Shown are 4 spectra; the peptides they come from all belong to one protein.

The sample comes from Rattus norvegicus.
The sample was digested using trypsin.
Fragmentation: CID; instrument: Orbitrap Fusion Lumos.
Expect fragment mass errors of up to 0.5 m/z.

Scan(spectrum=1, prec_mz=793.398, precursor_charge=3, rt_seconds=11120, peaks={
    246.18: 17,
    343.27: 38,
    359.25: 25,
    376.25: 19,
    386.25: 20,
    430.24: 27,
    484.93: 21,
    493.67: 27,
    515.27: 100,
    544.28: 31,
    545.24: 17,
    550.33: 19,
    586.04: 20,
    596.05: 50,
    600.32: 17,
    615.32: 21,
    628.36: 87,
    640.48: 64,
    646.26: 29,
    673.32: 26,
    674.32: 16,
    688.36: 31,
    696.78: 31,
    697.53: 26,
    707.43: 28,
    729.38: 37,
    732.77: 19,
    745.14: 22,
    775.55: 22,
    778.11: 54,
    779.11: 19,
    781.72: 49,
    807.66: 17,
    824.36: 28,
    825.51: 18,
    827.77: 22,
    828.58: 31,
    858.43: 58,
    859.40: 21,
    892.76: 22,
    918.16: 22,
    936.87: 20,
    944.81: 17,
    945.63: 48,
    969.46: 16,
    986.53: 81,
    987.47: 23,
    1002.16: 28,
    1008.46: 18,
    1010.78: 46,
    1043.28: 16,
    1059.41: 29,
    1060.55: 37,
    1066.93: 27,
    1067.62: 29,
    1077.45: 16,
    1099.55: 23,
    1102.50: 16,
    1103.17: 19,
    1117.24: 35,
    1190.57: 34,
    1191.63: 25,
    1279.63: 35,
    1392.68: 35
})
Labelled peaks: 246.18 -> y2, 359.25 -> y3, 544.28 -> y5, 615.32 -> y6, 729.38 -> y7, 858.43 -> y8, 986.53 -> y9, 1099.55 -> y10, 550.33 -> y10²⁺, 586.04 -> y11²⁺, 778.11 -> y15²⁺, 343.27 -> b1, 673.32 -> b4, 824.36 -> b5, 1008.46 -> b7, 1279.63 -> b10, 640.48 -> b10²⁺, 1392.68 -> b11, 696.78 -> b11²⁺, 918.16 -> b15²⁺, 1010.78 -> b17²⁺, 1066.93 -> b18²⁺, 1102.50 -> b19²⁺, 969.46 -> y9-NH3, 1077.45 -> b8-H2O, 1190.57 -> b9-H2O, 430.24 -> y4 or b2, 859.40 -> y8 isotope, 987.47 -> y9 isotope, 1191.63 -> b9-H2O isotope
Plausible peptides: {"[TMT6plex]-ISDQC[Trioxidation]PSSLAIQENANALAR": "good, 90%"}

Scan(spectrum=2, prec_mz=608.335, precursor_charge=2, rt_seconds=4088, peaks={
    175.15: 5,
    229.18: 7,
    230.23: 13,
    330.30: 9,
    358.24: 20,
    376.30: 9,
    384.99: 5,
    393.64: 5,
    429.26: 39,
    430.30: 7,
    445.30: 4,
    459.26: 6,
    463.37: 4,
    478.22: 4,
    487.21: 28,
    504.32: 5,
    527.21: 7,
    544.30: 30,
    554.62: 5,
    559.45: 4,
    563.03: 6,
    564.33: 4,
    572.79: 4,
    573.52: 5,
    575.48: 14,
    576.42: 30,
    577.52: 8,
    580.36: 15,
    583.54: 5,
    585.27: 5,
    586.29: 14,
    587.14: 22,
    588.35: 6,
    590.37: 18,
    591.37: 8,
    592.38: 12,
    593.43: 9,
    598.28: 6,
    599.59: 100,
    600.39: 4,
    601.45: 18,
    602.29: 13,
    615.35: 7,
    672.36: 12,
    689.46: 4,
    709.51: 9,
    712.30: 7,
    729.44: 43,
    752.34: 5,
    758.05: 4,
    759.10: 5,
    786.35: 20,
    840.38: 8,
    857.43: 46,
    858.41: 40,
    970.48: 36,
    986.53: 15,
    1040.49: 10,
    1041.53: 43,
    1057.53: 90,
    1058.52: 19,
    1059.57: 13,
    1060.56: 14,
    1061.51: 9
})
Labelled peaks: 175.15 -> y1, 544.30 -> y5, 615.35 -> y6, 729.44 -> y7, 858.41 -> y8, 358.24 -> b1, 487.21 -> b2, 601.45 -> b3, 672.36 -> b4, 786.35 -> b5, 857.43 -> b6, 970.48 -> b7, 1041.53 -> b8, 229.18 -> y2-NH3, 527.21 -> y5-NH3, 598.28 -> y6-NH3, 712.30 -> y7-NH3, 330.30 -> a1, 459.26 -> a2, 599.59 -> prec-H2O²⁺
Plausible peptides: {"[TMT6plex]-QENANALAR": "firm, 99%"}

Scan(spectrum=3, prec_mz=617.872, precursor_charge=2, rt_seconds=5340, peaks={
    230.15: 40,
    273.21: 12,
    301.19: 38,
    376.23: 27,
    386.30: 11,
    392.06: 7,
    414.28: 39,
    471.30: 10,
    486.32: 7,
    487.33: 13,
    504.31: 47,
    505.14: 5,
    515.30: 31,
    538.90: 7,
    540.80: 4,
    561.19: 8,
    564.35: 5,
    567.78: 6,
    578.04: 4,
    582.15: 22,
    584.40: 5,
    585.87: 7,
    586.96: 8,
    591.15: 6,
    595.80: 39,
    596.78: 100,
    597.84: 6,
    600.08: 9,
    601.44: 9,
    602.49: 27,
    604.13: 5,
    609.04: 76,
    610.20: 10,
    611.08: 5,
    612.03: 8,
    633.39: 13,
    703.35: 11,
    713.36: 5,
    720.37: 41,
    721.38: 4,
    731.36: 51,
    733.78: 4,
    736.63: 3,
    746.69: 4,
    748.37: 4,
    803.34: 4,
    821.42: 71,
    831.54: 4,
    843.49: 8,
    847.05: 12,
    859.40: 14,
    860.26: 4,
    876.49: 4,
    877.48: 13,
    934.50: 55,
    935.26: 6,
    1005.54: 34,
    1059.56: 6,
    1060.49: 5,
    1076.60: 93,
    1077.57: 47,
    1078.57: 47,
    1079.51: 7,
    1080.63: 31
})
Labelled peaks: 376.23 -> y1, 504.31 -> y2, 633.39 -> y3, 720.37 -> y4, 821.42 -> y5, 934.50 -> y6, 301.19 -> b1, 414.28 -> b2, 515.30 -> b3, 731.36 -> b5, 859.40 -> b6, 486.32 -> y2-H2O, 803.34 -> y5-H2O, 584.40 -> b4-H2O, 713.36 -> b5-H2O, 273.21 -> a1, 386.30 -> a2, 487.33 -> a3, 831.54 -> a6, 703.35 -> y4-NH3 or a5, 609.04 -> prec-H2O²⁺, 505.14 -> y2 isotope, 721.38 -> y4 isotope, 860.26 -> b6 isotope
Plausible peptides: {"[TMT6plex]-ALTSEQK[TMT6plex]": "firm, 99%"}

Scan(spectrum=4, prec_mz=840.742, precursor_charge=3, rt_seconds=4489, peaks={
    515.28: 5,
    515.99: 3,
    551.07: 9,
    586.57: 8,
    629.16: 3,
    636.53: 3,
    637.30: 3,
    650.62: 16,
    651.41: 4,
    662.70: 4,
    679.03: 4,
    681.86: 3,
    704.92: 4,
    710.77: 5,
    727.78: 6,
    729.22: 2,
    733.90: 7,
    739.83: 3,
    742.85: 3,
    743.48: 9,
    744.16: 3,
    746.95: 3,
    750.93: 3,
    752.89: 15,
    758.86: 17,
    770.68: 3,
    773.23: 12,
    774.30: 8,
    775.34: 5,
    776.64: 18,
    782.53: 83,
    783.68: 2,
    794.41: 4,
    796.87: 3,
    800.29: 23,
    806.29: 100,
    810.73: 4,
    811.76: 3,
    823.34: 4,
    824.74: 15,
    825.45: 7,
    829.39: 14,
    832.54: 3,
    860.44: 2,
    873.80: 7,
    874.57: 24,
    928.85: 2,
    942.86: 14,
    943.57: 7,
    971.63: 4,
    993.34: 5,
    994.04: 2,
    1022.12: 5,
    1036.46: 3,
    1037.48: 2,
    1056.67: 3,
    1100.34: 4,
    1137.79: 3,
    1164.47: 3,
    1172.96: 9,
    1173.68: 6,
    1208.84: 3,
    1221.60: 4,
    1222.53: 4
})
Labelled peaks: 637.30 -> y8, 1036.46 -> y11, 1164.47 -> y12, 1221.60 -> y13, 551.07 -> b8²⁺, 650.62 -> b10²⁺, 824.74 -> b13²⁺, 942.86 -> b15²⁺, 1172.96 -> b21²⁺, 782.53 -> b21³⁺, 1037.48 -> y11 isotope, 1222.53 -> y13 isotope
Plausible peptides: {"[TMT6plex]-RAVANC[Carbamidomethyl]QAAQGQYVHTGSSGAAS": "firm, 99%"}

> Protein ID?
Fructose-bisphosphate aldolase B (Aldob, P00884).

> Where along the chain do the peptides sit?
ALTSEQK (7-13), ISDQCPSSLAIQENANALAR (154-173), QENANALAR (165-173), RAVANCQAAQGQYVHTGSSGAAS (331-353).

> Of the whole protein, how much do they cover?
They cover 50 of 364 residues (14%).